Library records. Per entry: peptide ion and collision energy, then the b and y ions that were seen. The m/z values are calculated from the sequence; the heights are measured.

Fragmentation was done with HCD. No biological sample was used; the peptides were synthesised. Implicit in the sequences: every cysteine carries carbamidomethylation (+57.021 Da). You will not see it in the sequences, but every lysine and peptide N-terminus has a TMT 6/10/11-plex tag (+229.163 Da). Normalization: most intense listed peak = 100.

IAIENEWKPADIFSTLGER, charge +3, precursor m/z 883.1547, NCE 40
175.119;70 = y1
304.162;4 = y2
343.254;85 = b1
361.183;14 = y3
414.291;100 = b2
474.267;13 = y4
527.375;46 = b3
575.315;10 = y5
603.312;2 = y11++
656.418;44 = b4
662.347;16 = y6
721.924;52 = b8++
770.461;33 = b5
781.941;10 = y12++
805.969;3 = b10++
809.415;19 = y7
863.482;46 = b11++
874.980;9 = y13++
899.504;52 = b6
920.024;7 = b12++
922.499;91 = y8
939.502;4 = y14++
993.559;5 = b13++
996.523;4 = y15++
1037.075;2 = b14++
1037.526;14 = y9
1061.044;3 = y16++
1085.583;17 = b7
1087.599;3 = b15++
1108.563;9 = y10
1117.586;2 = y17++
1153.105;5 = y18++
1205.616;99 = y11
1237.173;2 = b18++
1442.841;2 = b8
1562.874;4 = y12
1748.953;2 = y13

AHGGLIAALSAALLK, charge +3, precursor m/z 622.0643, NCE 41
248.147;1 = b3++
276.658;17 = b4++
301.207;2 = b1
333.200;61 = b5++
376.276;50 = y1
389.742;63 = b6++
425.261;100 = b7++
438.266;5 = b2
460.779;60 = b8++
489.360;50 = y2
495.288;1 = b3
508.339;2 = y8++
517.321;8 = b9++
560.837;4 = b10++
596.356;1 = b11++
602.444;27 = y3
665.393;30 = b5
673.481;22 = y4
744.518;11 = y5
778.477;12 = b6
831.550;13 = y6
849.514;9 = b7
920.552;8 = b8
944.634;2 = y7
1086.708;1 = y9

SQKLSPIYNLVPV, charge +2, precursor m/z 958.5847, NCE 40
215.139;41 = y2
317.202;5 = b1
445.261;3 = b2
541.334;6 = y5
550.347;10 = b6++
606.889;70 = b7++
688.421;45 = b8++
745.443;100 = b9++
801.985;8 = b10++
802.519;15 = b3
915.603;11 = b4
1002.635;16 = b5
1212.772;6 = b7
1375.835;2 = b8
1489.878;5 = b9
1602.962;1 = b10

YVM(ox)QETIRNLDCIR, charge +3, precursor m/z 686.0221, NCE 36
175.119;57 = y1
288.203;4 = y2
393.234;26 = b1
448.234;100 = y3
473.748;4 = y7++
492.302;28 = b2
530.290;13 = y8++
563.261;15 = y4
580.814;38 = y9++
633.839;4 = b8++
639.337;13 = b3
676.345;15 = y5
690.861;2 = b9++
709.364;11 = y11++
747.403;6 = b10++
767.396;6 = b4
790.388;34 = y6
804.916;30 = b11++
884.932;11 = b12++
941.474;9 = b13++
997.486;6 = b6

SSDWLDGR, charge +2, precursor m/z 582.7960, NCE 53
175.119;28 = y1
232.140;100 = y2
317.202;12 = b1
347.167;4 = y3
404.234;9 = b2
460.251;1 = y4
519.261;61 = b3
646.331;3 = y5
705.341;1 = b4

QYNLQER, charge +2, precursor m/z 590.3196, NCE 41
175.119;100 = y1
304.162;11 = y2
358.229;61 = b1
432.220;8 = y3
521.292;33 = b2
545.304;9 = y4
635.335;86 = b3
659.347;9 = y5
748.419;27 = b4
822.410;21 = y6
876.478;13 = b5

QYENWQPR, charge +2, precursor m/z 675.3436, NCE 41
175.119;22 = y1
272.172;45 = y2
358.229;53 = b1
400.230;9 = y3
521.292;29 = b2
586.310;12 = y4
650.335;48 = b3
700.353;29 = y5
764.378;100 = b4
829.395;10 = y6
950.457;21 = b5
992.458;24 = y7
1078.516;8 = b6

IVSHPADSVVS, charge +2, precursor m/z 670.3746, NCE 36
205.118;4 = y2
343.254;8 = b1
382.237;10 = b5++
417.755;38 = b6++
442.323;10 = b2
475.269;100 = b7++
518.785;92 = b8++
529.355;26 = b3
568.319;10 = b9++
617.853;3 = b10++
666.414;51 = b4
949.530;1 = b7

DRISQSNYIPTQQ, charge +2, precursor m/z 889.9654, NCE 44
147.076;62 = y1
275.135;17 = y2
345.197;65 = b1
376.183;10 = y3
458.756;28 = b6++
473.235;12 = y4
501.298;39 = b2
515.778;100 = b7++
614.382;4 = b3
653.851;1 = b9++
701.414;16 = b4
829.473;8 = b5
916.505;9 = b6
1030.548;35 = b7
1193.611;9 = b8

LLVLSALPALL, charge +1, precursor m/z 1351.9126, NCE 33
245.186;3 = y2
343.254;29 = b1
413.276;12 = y4
456.338;58 = b2
526.360;3 = y5
555.407;84 = b3
668.491;60 = b4
755.523;71 = b5
826.560;100 = b6
939.644;71 = b7
1107.734;5 = b9
1220.818;2 = b10

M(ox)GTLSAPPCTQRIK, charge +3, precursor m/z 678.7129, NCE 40
323.234;2 = y3++
376.276;45 = y1
377.206;5 = b1
387.263;7 = y4++
434.227;2 = b2
437.787;5 = y5++
489.360;26 = y2
517.803;1 = y6++
535.275;8 = b3
566.329;17 = y7++
614.855;100 = y8++
648.359;7 = b4
650.374;24 = y9++
693.890;16 = y10++
735.391;11 = b5
750.432;33 = y11++
773.519;4 = y4
800.956;7 = y12++
806.428;13 = b6
829.466;23 = y13++
874.567;6 = y5
903.481;1 = b7
1000.534;2 = b8
1034.598;6 = y6
1131.651;36 = y7
1228.703;83 = y8
1299.740;14 = y9
1386.772;20 = y10
1499.857;5 = y11
1657.926;11 = y13